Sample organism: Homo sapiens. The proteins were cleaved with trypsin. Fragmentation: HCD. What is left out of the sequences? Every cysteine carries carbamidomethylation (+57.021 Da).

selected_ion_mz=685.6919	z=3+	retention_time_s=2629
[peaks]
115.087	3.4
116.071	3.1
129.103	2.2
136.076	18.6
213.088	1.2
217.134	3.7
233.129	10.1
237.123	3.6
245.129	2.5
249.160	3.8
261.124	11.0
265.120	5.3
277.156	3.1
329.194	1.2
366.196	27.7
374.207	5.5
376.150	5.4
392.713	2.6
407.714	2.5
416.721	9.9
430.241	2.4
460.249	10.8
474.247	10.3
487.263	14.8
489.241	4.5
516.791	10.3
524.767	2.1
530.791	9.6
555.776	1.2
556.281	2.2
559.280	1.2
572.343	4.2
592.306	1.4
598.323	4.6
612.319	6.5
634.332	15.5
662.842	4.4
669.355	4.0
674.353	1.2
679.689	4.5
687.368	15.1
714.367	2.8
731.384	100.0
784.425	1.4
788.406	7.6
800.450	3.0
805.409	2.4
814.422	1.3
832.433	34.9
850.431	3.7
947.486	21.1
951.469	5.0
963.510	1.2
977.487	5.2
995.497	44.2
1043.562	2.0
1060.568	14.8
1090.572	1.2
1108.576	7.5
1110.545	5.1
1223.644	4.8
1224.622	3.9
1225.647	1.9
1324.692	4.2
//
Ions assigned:
129.10 b2(2+)
136.08 imm. Y
213.09 int. DP
217.13 int. PF-CO
233.13 int. PY-CO
237.12 int. YT-CO
245.13 int. PF
249.16 int. YI-CO
261.12 int. PY
265.12 int. YT
277.16 int. YI
329.19 y3
366.20 y7(2+)
374.21 int. PYI
376.15 int. DPY
392.71 b7(2+)
407.71 y8-H2O(2+)
416.72 y8(2+)
430.24 y4
474.25 b8(2+)
487.26 y5
530.79 b9(2+)
572.34 b5
612.32 b10(2+)
634.33 y6
662.84 b11(2+)
669.36 b6-H2O
679.69 parent-H2O(3+)
687.37 b6
731.38 y7
784.43 b7
814.42 y8-H2O
832.43 y8
947.49 b8
977.49 y9-H2O
995.50 y9
1060.57 b9
1090.57 y10-H2O
1108.58 y10
1223.64 b10
1324.69 b11
Rank 1: KKDSIDPYIYTPFGTGPR
Match confidence: 99%
Theoretical neutral mass: 2054.0473 Da; Error: +3.2 ppm; Explained intensity: 84%; Backbone bonds with an ion: 12 of 17; Source protein: Cytochrome P450 3A5 (CYP3A5, P20815); Protein's organism: Homo sapiens; Observed mass: 2054.054 Da; Stretches of unproven order: D3-I5, G16-R18